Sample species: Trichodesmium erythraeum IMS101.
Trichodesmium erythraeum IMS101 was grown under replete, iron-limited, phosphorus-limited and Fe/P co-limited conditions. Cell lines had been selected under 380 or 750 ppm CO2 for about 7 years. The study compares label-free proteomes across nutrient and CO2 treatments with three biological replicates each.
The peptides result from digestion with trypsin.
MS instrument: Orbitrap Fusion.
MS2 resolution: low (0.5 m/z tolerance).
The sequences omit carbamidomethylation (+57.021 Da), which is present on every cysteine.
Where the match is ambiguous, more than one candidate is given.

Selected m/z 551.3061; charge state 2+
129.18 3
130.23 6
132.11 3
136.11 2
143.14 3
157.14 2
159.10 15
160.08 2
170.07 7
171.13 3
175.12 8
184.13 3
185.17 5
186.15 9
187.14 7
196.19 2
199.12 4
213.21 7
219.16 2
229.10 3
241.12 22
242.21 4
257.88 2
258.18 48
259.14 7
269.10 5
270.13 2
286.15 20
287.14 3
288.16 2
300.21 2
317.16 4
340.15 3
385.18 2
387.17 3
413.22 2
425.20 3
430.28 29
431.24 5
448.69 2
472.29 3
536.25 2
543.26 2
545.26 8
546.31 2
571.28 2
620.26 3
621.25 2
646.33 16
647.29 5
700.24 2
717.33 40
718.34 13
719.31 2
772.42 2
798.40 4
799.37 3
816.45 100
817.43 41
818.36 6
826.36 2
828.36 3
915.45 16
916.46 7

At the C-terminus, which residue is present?
Arginine (R).

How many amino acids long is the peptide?
It has 10 residues.

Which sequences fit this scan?
WVVATDIAAR [0.99]

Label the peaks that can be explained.
816.45 (y8), 258.18 (a2), 817.43 (y8 isotope), 717.33 (y7), 430.28 (y4), 286.15 (b2), 646.33 (y6), 915.45 (y9), 718.34 (y7 isotope), 175.12 (y1), 545.26 (y5), 916.46 (y9 isotope), 431.24 (y4 isotope), 647.29 (y6 isotope), 317.16 (y3), 798.40 (y8-H2O), 229.10 (y2-NH3), 300.21 (y3-NH3), 157.14 (y1-H2O), 385.18 (b3), 546.31 (y5 isotope), 413.22 (y4-NH3)